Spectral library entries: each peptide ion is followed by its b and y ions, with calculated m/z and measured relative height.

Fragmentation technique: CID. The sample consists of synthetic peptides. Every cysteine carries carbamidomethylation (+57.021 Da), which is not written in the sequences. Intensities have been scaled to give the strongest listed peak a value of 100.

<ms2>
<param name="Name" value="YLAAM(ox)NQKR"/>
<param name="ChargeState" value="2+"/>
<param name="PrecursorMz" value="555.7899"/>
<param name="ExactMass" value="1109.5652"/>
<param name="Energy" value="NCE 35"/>
<mz>175.119 273.161 277.155 303.214 348.192 382.198 417.716 419.229 431.272 474.258 545.315 566.264 680.307 692.351 763.388 808.366 834.425 936.461 947.509</mz>
<I>18 4 20 16 17 37 100 9 13 53 26 4 9 30 32 10 55 17 11</I>
<label>"y1" "y4^2" "b2" "y2" "b3" "y6^2" "y7^2" "b4" "y3" "y8^2" "y4" "b5" "b6" "y5" "y6" "b7" "y7" "b8" "y8"</label>
</ms2>

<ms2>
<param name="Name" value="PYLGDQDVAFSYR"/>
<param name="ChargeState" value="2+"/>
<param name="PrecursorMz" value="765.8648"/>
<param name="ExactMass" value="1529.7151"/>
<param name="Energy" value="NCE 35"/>
<mz>261.123 338.182 371.698 374.207 425.214 429.211 431.229 493.241 546.256 550.754 572.283 579.265 635.807 643.320 674.314 717.338 742.388 789.341 857.415 888.410 959.447 985.474 1100.501 1106.515 1157.522 1193.547 1270.606 1356.611 1433.670</mz>
<I>29 5 1 16 28 1 4 1 39 1 32 1 20 52 7 13 32 20 30 12 11 68 21 11 100 2 79 2 5</I>
<label>"b2" "y2" "y6^2" "b3" "y3" "y7^2" "b4" "y8^2" "b5" "y9^2" "y4" "y10^2" "y11^2" "y5" "b6" "y12^2" "y6" "b7" "y7" "b8" "b9" "y8" "y9" "b10" "y10" "b11" "y11" "b12" "y12"</label>
</ms2>

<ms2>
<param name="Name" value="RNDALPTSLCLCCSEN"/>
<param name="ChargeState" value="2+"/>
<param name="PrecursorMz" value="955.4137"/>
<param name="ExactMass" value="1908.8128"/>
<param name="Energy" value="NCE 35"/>
<mz>271.151 349.135 386.178 428.220 457.215 509.166 570.299 621.319 667.352 669.197 701.334 768.400 781.350 782.281 824.866 855.432 889.387 942.311 968.516 1055.396 1128.547 1142.427 1241.631 1243.475 1340.528 1401.661 1453.612 1524.649 1561.692 1639.676 1648.724</mz>
<I>1 1 11 1 17 5 90 1 8 11 3 15 4 11 7 10 22 20 31 7 13 11 18 7 100 11 7 1 5 1 1</I>
<label>"b2" "y3" "b3" "b8^2" "b4" "y4" "b5" "b11^2" "b6" "y5" "b12^2" "b7" "b13^2" "y6" "b14^2" "b8" "b15^2" "y7" "b9" "y8" "b10" "y9" "b11" "y10" "y11" "b12" "y12" "y13" "b13" "y14" "b14"</label>
</ms2>

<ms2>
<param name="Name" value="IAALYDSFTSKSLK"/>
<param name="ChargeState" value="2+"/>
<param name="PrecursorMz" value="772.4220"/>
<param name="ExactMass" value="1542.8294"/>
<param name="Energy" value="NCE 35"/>
<mz>256.166 260.197 347.229 369.250 405.740 449.256 475.324 506.769 532.313 562.356 588.301 599.311 644.843 647.340 663.404 680.361 699.369 715.880 734.372 810.472 881.440 897.504 982.488 1012.531 1069.520 1175.594 1197.615 1284.647 1288.678 1359.715 1397.731 1430.753</mz>
<I>20 3 14 10 1 2 3 2 6 12 17 2 45 11 19 93 2 44 3 19 3 63 3 88 2 100 5 7 13 11 8 1</I>
<label>"b3" "y2" "y3" "b4" "y7^2" "y8^2" "y4" "y9^2" "b5" "y5" "y10^2" "b11^2" "y11^2" "b6" "y6" "y12^2" "b13^2" "y13^2" "b7" "y7" "b8" "y8" "b9" "y9" "b10" "y10" "b11" "b12" "y11" "y12" "b13" "y13"</label>
</ms2>

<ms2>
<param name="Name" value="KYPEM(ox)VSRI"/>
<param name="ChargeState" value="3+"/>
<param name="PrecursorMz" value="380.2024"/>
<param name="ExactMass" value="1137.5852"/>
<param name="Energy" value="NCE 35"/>
<mz>132.102 188.121 195.113 237.655 259.634 288.203 292.166 311.173 333.152 375.235 382.686 389.218 424.221 426.202 474.303 505.752 518.261 621.339 665.296 764.365</mz>
<I>1 1 1 5 1 3 13 18 100 31 1 2 7 2 68 16 12 1 12 1</I>
<label>"y1" "y3^2" "b3^2" "y4^2" "b4^2" "y2" "b2" "y5^2" "b5^2" "y3" "b6^2" "b3" "y7^2" "b7^2" "y4" "y8^2" "b4" "y5" "b5" "b6"</label>
</ms2>

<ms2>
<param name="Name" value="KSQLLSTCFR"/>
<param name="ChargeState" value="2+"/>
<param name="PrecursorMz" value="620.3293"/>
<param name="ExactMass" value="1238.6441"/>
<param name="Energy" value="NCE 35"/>
<mz>175.119 216.134 322.187 329.200 335.652 344.193 392.195 457.277 482.218 512.766 533.273 556.282 570.361 583.266 657.393 670.298 758.441 783.382 896.466 918.471 1024.524 1065.540 1111.556</mz>
<I>1 11 4 11 1 2 1 10 10 2 1 12 25 26 5 100 3 87 47 3 32 7 94</I>
<label>"y1" "b2" "y2" "b6^2" "y5^2" "b3" "y6^2" "b4" "y3" "y8^2" "b9^2" "y9^2" "b5" "y4" "b6" "y5" "b7" "y6" "y7" "b8" "y8" "b9" "y9"</label>
</ms2>

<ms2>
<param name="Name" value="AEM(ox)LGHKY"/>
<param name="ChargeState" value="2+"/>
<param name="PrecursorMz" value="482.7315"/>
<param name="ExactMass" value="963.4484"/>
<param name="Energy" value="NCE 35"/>
<mz>182.081 201.087 309.174 310.176 328.147 348.122 382.692 392.195 447.213 447.235 461.206 504.257 518.228 617.341 655.287 764.376 783.382 893.419</mz>
<I>16 25 1 42 3 37 100 51 36 36 24 44 5 35 34 39 18 1</I>
<label>"y1" "b2" "y5^2" "y2" "b6^2" "b3" "y6^2" "b7^2" "y7^2" "y3" "b4" "y4" "b5" "y5" "b6" "y6" "b7" "y7"</label>
</ms2>